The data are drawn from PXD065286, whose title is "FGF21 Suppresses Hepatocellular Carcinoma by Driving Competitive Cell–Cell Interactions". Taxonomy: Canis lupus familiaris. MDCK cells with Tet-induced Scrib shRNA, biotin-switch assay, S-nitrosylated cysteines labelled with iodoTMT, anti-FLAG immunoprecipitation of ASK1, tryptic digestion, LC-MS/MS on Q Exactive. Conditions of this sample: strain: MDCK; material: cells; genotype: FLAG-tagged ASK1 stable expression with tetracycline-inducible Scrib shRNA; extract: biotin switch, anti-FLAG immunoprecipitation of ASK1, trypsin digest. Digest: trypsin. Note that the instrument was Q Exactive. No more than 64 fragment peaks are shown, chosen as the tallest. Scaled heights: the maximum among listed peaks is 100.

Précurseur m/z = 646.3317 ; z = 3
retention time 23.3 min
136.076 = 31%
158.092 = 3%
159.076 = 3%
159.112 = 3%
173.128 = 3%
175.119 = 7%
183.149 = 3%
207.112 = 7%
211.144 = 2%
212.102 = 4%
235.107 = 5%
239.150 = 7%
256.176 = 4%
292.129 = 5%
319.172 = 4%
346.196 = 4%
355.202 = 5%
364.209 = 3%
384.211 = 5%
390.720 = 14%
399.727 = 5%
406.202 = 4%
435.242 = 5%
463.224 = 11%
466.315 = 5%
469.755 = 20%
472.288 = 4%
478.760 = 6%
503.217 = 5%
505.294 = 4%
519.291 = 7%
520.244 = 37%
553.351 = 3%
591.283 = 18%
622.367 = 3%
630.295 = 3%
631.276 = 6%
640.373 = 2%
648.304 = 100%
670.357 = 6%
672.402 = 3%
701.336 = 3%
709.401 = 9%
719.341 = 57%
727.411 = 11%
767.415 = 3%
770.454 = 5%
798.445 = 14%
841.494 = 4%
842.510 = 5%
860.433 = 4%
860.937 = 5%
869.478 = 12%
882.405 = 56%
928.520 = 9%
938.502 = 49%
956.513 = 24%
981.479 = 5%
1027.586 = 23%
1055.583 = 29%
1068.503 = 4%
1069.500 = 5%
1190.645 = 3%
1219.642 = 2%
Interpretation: VRPISSSAASVYAGAGGSGSR
Estimated confidence: very strong
Chemical formula: C80H133N27O29
Monoisotopic mass: 1935.9763 Da
Precursor mass error: -1.5 ppm
Matched intensity: 91%
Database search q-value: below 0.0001
Peak annotations:
136.076: Y immonium
158.092: y1-NH3
159.076: internal-SA
175.119: y1
183.149: internal-PI-CO
207.112: internal-YA-CO
211.144: internal-PI
235.107: internal-YA
239.150: b2-NH3
256.176: b2
292.129: internal-YAG
319.172: y3
355.202: b7-H2O++
364.209: b7++
390.720: b8-H2O++
399.727: b8++
406.202: y4
435.242: b9++
463.224: y5
466.315: b4
469.755: b10-H2O++
478.760: b10++
503.217: y6-NH3
519.291: b11-H2O++
520.244: y6
591.283: y7
622.367: b6-H2O
630.295: y8-H2O
631.276: y8-NH3
640.373: b6
648.304: y8
701.336: y9-H2O
709.401: b7-H2O
719.341: y9
727.411: b7
770.454: a8
798.445: b8
869.478: b9
882.405: y10
928.520: a10
938.502: b10-H2O
956.513: b10
981.479: y11
1027.586: a11
1055.583: b11
1068.503: y12
1069.500: y12 isotope